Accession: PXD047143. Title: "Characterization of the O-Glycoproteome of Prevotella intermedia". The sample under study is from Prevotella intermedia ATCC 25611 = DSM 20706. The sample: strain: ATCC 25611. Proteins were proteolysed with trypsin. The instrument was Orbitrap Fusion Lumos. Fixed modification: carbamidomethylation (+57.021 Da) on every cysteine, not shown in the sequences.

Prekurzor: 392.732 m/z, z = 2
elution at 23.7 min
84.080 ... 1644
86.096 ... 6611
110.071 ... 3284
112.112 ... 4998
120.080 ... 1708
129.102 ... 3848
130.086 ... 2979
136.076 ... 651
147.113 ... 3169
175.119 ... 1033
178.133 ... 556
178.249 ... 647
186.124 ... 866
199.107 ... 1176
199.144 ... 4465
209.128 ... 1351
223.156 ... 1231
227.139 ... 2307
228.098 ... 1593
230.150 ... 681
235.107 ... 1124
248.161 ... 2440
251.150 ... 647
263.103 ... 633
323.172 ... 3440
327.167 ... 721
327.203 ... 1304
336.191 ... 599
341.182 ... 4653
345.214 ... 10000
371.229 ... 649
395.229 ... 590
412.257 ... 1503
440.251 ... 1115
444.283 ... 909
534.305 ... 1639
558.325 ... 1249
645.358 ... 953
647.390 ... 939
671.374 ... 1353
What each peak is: {"y1": 147.113, "y2": 248.161, "y3": 345.214, "y4": 444.283, "y5": 558.325, "y6": 645.358, "b2": 227.139, "b3": 341.182, "b4": 440.251, "y1-H2O": 129.102, "y1-NH3": 130.086, "y2-H2O": 230.150, "y3-H2O": 327.203, "b2-H2O": 209.128, "b3-H2O": 323.172, "a1": 112.112, "a2": 199.144, "a4": 412.257, "internal-PT": 199.107, "immonium K-NH3": 84.080, "immonium L/I": 86.096}
Match: (+26)-ISNVPTK, fairly high, 90%
PTMs: an acetaldehyde adduct on the N-terminus | Monoisotopic mass: 783.4491 Da | Matched intensity: 75% | Bonds covered: 6 of 6 | Measured neutral mass: 783.449 Da | Residues the ladder does not order: none